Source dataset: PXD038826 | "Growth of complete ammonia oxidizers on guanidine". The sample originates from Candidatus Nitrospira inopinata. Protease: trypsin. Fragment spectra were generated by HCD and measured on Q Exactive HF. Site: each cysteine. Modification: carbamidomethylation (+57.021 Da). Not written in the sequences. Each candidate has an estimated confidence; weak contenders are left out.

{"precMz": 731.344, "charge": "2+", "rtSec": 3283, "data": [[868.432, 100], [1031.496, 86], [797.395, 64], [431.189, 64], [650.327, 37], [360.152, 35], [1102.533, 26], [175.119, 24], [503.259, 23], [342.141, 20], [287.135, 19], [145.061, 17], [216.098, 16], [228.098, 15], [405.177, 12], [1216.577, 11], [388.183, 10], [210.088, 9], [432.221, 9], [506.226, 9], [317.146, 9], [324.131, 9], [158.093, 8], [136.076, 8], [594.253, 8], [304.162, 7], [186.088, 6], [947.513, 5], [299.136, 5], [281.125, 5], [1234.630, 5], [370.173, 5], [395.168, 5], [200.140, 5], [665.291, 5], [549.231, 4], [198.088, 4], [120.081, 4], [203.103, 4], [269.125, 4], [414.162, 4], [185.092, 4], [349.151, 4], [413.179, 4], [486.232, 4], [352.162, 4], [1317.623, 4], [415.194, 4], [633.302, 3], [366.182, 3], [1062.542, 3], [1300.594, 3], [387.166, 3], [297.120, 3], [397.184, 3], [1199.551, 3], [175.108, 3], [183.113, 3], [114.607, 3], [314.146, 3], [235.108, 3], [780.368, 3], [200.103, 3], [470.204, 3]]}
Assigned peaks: [(175.119, "y(1)"), (304.162, "y(2)"), (432.221, "y(3)"), (503.259, "y(4)"), (650.327, "y(5)"), (797.395, "y(6)"), (868.432, "y(7)"), (1031.496, "y(8)"), (1102.533, "y(9)"), (1216.577, "y(10)"), (1317.623, "y(11)"), (145.061, "b(1)"), (360.152, "b(3)"), (431.189, "b(4)"), (594.253, "b(5)"), (665.291, "b(6)"), (158.093, "y(1)-NH3"), (287.135, "y(2)-NH3"), (415.194, "y(3)-NH3"), (486.232, "y(4)-NH3"), (633.302, "y(5)-NH3"), (780.368, "y(6)-NH3"), (1199.551, "y(10)-NH3"), (1300.594, "y(11)-NH3"), (228.098, "b(2)-H2O"), (342.141, "b(3)-H2O"), (413.179, "b(4)-H2O"), (414.162, "b(4)-NH3"), (186.088, "int NA"), (198.088, "int TN-H2O"), (200.103, "int AQ"), (216.098, "int TN"), (235.108, "int AY"), (349.151, "int NAY"), (366.182, "int AFF"), (120.081, "F immonium"), (136.076, "Y immonium")]
Possible sequences:
  [+43.0058]-TTNAYAFFAQER | 0.90
Modifications: carbamylation on the N-terminus
Elemental formula: C65H92N18O21
Calculated monoisotopic mass: 1460.6684 Da
Cleavages seen: 11 of 11
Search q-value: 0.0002
Source protein: Putative Iron(III) dicitrate transport protein FecA (NITINOP_1884, A0A0S4KUJ1)
Protein positions: 461-472
Measured neutral mass: 1460.673 Da
Order not fixed by the main ion series: none